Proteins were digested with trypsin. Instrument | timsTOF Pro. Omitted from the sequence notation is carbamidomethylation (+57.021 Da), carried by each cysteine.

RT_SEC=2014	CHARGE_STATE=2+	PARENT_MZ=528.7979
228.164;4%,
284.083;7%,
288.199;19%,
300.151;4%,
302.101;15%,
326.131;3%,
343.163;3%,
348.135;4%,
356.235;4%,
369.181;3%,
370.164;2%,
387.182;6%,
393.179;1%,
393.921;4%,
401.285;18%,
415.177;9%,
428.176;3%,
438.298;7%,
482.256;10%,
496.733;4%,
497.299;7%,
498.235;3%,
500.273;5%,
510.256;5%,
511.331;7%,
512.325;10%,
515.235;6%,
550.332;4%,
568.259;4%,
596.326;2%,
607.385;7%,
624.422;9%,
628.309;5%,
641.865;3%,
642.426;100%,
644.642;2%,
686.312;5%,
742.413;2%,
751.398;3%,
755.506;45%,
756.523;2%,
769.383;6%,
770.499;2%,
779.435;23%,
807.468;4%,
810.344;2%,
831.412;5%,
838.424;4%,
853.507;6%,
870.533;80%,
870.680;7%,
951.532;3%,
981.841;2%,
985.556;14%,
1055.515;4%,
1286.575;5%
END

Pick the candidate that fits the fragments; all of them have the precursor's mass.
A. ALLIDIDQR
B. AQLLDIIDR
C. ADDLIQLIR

ADDLIQLIR, option C. How many b and y ions does each candidate match? 1 for A, 1 for B and 8 for C.

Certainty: firm, 99%
Identified fragments:
m/z 284.083: b3-H2O
m/z 288.199: y2
m/z 302.101: b3
m/z 387.182: a4
m/z 401.285: y3
m/z 415.177: b4
m/z 510.256: b5-H2O
m/z 511.331: y4-H2O
m/z 512.325: y4-NH3
m/z 642.426: y5
m/z 751.398: b7-H2O
m/z 755.506: y6
m/z 853.507: y7-NH3
m/z 870.533: y7
m/z 985.556: y8